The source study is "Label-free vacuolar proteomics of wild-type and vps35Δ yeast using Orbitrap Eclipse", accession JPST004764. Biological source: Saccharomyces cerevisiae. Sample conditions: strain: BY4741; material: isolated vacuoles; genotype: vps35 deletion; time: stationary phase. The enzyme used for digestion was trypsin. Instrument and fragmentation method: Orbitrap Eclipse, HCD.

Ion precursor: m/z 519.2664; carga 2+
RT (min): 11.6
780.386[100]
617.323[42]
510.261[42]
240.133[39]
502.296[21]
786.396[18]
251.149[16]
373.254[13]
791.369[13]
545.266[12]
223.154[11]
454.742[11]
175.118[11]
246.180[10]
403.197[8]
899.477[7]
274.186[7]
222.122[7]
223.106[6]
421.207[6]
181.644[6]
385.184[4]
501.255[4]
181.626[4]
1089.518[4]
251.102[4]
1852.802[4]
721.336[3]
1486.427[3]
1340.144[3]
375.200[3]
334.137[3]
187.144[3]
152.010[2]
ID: EKYDEVVR
ID confidence: confident
Also possible: n/a
Modifications: none; Theoretical neutral mass: 1036.5189 Da; Mass error: -0.7 ppm; Matched intensity: 66%; Bonds covered: 7 of 7; Source protein: Oligomycin resistance ATP-dependent permease YOR1 (YOR1, P53049); Position in protein: 677-684; Protein's organism: Saccharomyces cerevisiae; Measured neutral mass: 1036.518 Da
Explained peaks: 175.12 y1; 274.19 y2; 373.25 y3; 502.30 y4; 617.32 y5; 780.39 y6; 454.74 y7(2+); 421.21 b3; 240.13 b2-H2O; 403.20 b3-H2O; 510.26 precursor-H2O(2+)